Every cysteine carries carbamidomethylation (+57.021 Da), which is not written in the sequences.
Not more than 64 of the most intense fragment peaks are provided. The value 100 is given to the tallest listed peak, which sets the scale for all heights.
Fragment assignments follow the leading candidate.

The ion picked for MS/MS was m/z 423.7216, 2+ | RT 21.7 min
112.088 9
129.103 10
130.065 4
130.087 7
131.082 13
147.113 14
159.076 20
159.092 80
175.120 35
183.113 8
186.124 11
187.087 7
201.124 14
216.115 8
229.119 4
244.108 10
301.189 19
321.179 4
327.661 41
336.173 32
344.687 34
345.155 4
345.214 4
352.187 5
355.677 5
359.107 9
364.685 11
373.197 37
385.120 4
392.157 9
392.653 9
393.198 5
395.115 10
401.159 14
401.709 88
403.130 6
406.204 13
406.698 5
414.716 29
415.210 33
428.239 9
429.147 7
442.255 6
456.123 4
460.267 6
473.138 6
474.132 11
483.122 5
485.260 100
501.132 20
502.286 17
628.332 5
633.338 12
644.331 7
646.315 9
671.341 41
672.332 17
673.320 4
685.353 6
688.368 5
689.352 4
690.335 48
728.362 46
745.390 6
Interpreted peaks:
175.120: y1
502.286: y4
688.368: y5
344.687: y5^2+
745.390: y6
373.197: y6^2+
159.076: b2
345.155: b3
672.332: b6
428.239: y3-17
485.260: y4-17
671.341: y5-17
336.173: y5-17^2+
728.362: y6-17
364.685: y6-17^2+
327.661: b6-18^2+
131.082: a2
644.331: a6
414.716: prec-18^2+
415.210: prec-17^2+
216.115: int. GW-28
244.108: int. GW
112.088: immonium R-17
159.092: immonium W
Proposed sequence: TGWGNRR
Confidence in the match: leaning

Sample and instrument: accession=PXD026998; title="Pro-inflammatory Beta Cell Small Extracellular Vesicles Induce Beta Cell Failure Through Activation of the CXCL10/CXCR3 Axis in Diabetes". Sample: Mus musculus. Recorded for this sample: strain: MIN6; material: small extracellular vesicles from beta cells; treatment: pro-inflammatory cytokines. Proteins were subjected to digestion with trypsin. How were the spectra acquired? On Orbitrap Fusion Lumos, using HCD.